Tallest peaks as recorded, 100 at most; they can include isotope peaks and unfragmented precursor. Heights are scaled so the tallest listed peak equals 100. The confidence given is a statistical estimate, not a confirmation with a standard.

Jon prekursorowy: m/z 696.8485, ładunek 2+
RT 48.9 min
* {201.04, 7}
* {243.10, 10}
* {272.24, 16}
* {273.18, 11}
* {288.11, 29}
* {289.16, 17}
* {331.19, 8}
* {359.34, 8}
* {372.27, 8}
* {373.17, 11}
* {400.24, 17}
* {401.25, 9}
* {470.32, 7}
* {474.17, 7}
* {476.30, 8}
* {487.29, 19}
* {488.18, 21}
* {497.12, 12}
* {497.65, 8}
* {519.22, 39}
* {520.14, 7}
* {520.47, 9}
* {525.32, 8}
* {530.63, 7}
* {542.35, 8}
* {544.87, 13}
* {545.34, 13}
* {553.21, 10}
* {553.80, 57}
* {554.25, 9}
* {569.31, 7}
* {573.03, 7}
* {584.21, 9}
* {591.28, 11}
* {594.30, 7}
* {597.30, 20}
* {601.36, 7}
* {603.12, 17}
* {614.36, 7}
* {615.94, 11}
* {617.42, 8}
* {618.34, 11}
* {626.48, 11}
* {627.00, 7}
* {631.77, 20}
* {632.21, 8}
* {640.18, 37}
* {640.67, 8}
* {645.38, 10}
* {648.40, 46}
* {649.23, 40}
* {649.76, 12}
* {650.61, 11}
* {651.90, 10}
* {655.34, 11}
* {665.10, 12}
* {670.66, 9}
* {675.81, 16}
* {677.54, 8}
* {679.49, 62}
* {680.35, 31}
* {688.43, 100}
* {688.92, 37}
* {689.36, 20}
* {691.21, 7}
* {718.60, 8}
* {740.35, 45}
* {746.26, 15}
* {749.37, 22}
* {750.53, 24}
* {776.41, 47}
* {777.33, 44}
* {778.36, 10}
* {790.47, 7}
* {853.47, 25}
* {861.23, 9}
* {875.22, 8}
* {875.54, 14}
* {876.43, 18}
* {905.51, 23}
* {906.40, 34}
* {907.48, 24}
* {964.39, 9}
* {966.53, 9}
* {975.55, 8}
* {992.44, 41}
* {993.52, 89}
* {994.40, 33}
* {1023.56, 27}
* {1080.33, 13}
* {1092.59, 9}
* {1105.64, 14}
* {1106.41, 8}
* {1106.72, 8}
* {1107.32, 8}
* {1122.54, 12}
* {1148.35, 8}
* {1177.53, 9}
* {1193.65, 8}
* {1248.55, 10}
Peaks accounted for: 359.34 = y3 +IAR, 519.22 = y4 +C(cam), 648.40 = y5 +E, 776.41 = y6 +K, 905.51 = y7 +E, 992.44 = y8 +S, 1105.64 = y9 +L, 288.11 = b3 +MGV, 488.18 = b5 +LS, 617.42 = b6 +E, 975.55 = y8-NH3, 470.32 = b5-H2O, 373.17 = a4, 520.14 = y4 isotope
Candidate: MGVLSEKEC(cam)IAR, probability 0.99
Calculated mass: 1391.6901 Da; Precursor mass error: -5.5 ppm; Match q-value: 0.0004; Protein: GS catalytic domain-containing protein (AB1Y20_014018, A0AB34II45); Residues whose order the peaks leave open: M1-V3, I10-R12

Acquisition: Derived from Prymnesium parvum. The sample: strain: 12B1; material: lyophilized cell pellet; extract: tryptic peptides (urea/SDS lysate). Proteins were proteolysed with trypsin. MS instrument: Orbitrap Fusion | fragmentation: CID. Fragment tolerance: 0.5 m/z.